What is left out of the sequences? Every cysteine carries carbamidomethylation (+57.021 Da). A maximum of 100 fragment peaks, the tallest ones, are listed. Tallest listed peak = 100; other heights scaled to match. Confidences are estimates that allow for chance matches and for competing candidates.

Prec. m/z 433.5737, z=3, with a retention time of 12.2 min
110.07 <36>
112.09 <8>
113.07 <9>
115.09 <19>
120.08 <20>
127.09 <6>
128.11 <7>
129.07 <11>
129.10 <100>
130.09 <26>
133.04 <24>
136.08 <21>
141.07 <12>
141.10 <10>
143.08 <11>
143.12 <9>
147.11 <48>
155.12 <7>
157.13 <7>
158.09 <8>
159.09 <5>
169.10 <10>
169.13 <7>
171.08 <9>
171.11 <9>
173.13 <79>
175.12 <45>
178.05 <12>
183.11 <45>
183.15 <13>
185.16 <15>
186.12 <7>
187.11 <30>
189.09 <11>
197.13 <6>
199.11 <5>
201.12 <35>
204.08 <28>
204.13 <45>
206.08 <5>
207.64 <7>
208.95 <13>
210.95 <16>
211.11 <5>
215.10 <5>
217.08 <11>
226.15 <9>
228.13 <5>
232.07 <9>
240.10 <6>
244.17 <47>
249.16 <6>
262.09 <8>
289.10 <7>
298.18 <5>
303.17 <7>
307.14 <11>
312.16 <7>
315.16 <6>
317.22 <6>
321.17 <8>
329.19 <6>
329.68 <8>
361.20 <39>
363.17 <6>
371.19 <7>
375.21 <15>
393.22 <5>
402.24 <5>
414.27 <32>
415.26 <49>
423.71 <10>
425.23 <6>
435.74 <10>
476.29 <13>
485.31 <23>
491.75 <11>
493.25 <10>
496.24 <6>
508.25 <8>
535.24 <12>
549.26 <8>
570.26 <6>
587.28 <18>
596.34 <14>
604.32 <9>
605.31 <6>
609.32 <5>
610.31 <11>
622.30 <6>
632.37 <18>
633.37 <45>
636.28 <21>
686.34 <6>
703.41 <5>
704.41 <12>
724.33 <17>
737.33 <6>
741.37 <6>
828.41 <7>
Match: TDKAGNVQAPIGK
P(correct): 99%
Modifications: none
Formula: C55H95N17O19
Monoisotopic mass: 1297.6990 Da
Intensity explained: 26%
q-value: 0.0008
Stretches of unproven order: T1-D2, K3-N6
Peaks accounted for: 129.10: y1-18, 130.09: y1-17, 147.11: y1, 186.12: y2-18, 187.11: y2-17, 189.09: a2, 204.13: y2, 207.64: y4^2, 217.08: b2, 317.22: y3, 414.27: y4, 485.31: y5, 491.75: b10^2, 570.26: b6-17, 587.28: b6, 596.34: y6-17, 686.34: b7

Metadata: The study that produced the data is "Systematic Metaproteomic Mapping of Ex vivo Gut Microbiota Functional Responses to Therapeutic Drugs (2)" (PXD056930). Experimental condition: organism: human gut metagenome; material: feces (ex vivo cultured gut microbiota). Peptides were generated by digestion with trypsin. Run on Orbitrap Exploris 480, fragmented with HCD.